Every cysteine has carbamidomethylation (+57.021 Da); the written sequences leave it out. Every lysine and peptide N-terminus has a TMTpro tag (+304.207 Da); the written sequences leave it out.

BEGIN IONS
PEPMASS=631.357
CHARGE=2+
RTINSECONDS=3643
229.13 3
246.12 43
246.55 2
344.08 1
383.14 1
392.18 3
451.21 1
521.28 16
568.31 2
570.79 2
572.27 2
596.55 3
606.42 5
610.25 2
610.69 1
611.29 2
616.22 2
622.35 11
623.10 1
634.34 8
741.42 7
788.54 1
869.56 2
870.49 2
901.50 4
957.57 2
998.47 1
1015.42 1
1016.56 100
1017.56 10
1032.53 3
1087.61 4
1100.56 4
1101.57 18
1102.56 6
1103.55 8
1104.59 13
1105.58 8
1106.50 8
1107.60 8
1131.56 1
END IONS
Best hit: SELPGLDAR (confidence 0.99)
Formula: C48[13C]7H93N13[15N]2O18 | Calculated mass: 1260.6999 Da | Cleavages seen: 6 of 8 | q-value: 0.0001 | Protein: Putative secreted protein (KY5_0969, A0A291Q3B4) | Observed mass: 1260.699 Da | Stretches of unproven order: P4-L6
Ion assignments: [(246.12, "y2 +AR"), (741.42, "y7"), (870.49, "y8 +E"), (392.18, "b1 +S"), (521.28, "b2 +E"), (634.34, "b3 +L"), (901.50, "b6 +PGL"), (1016.56, "b7 +D"), (1087.61, "b8 +A"), (229.13, "y2-NH3"), (611.29, "y6-NH3"), (606.42, "a3"), (622.35, "prec-H2O++"), (1017.56, "b7 M+1")]

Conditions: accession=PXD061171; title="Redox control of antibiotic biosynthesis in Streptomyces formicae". The sample originates from Streptomyces formicae. Conditions of this sample: material: whole-cell biomass; medium: SFM agar; time: 5 days growth. Cleavage enzyme: trypsin. Instrument: Orbitrap Eclipse (fragmentation by CID). Fragment tolerance: 0.5 m/z.